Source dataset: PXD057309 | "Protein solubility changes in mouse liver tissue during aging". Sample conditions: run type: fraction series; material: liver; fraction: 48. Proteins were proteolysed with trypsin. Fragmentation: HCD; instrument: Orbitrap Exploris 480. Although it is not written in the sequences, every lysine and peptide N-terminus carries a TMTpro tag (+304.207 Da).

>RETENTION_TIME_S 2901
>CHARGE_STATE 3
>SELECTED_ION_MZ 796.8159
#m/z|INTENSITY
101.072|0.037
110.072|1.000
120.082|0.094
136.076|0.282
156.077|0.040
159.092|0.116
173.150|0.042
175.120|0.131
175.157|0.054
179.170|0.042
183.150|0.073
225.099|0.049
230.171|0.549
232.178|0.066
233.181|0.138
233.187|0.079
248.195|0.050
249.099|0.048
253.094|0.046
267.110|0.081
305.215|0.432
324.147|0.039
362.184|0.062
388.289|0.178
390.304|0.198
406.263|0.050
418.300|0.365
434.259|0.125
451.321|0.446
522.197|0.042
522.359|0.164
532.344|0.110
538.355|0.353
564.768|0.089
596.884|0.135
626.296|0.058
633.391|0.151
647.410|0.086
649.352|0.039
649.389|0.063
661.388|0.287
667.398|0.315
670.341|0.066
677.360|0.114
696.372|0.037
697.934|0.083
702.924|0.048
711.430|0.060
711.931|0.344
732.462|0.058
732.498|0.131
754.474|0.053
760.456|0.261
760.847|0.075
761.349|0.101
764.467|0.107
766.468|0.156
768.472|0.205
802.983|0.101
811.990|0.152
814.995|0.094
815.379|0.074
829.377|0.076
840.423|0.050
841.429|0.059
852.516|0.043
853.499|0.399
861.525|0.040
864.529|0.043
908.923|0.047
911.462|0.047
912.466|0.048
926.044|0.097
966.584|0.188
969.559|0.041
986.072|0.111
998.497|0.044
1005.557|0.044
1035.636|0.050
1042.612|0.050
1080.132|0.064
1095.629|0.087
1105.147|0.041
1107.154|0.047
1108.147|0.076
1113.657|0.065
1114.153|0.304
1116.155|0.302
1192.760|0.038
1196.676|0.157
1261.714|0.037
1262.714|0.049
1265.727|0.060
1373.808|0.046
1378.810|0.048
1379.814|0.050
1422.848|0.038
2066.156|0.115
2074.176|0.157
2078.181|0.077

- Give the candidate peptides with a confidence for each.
  INEVKTEISVESK
ID confidence: confident, 99%
Not ruled out: n/a

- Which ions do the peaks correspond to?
  451.321 -> y1, 538.355 -> y2, 667.398 -> y3, 766.468 -> y4, 853.499 -> y5, 966.584 -> y6, 1095.629 -> y7, 1196.676 -> y8, 814.995 -> y9++, 864.529 -> y10++, 986.072 -> y12++, 418.300 -> b1, 532.344 -> b2, 661.388 -> b3, 760.456 -> b4, 1192.760 -> b5, 596.884 -> b5++, 647.410 -> b6++, 1422.848 -> b7, 711.931 -> b7++, 768.472 -> b8++, 811.990 -> b9++, 861.525 -> b10++, 926.044 -> b11++, 969.559 -> b12++, 649.389 -> y3-H2O, 702.924 -> b7-H2O++, 802.983 -> b9-H2O++, 852.516 -> b10-H2O++, 390.304 -> a1, 633.391 -> a3, 732.462 -> a4, 305.215 -> tag ion

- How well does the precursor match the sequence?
  Expected m/z 796.8104; deviation +6.9 ppm.